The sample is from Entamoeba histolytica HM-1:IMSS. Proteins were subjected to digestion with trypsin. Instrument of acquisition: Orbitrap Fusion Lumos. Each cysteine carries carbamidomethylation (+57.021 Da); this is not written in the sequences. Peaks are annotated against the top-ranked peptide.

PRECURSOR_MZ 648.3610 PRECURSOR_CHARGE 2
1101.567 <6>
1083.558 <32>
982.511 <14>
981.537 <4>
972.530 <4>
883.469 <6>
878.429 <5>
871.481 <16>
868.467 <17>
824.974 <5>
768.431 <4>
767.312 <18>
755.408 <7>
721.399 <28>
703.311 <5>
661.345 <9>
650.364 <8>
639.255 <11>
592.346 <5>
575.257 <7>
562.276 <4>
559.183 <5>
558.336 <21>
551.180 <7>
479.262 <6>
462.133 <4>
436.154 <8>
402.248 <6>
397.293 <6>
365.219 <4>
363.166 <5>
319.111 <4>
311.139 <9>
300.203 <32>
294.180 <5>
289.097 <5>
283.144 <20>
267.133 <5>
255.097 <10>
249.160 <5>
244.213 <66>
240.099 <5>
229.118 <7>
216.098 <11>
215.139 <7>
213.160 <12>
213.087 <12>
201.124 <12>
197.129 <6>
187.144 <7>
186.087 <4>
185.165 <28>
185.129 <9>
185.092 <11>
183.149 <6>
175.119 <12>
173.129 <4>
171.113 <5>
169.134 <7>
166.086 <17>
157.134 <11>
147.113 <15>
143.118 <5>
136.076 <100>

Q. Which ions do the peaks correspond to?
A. 136.076 [immonium Y], 175.119 [y1], 185.165 [a2], 213.160 [b2], 363.166 [internal TNF], 402.248 [y3], 558.336 [y5], 721.399 [y6], 868.467 [y7], 982.511 [y8], 1083.558 [y9]

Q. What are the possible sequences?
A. LVTNFYGVLNR (near certain)
Looks chimeric with: M[+15.9949]RGYDQYEQYLNAFK [z=3] - 147.113 [y1], 294.180 [y2], 365.219 [y3], 479.262 [y4], 592.346 [y5], 639.255 [b5], 755.408 [y6], 767.312 [b6], 883.469 [y7]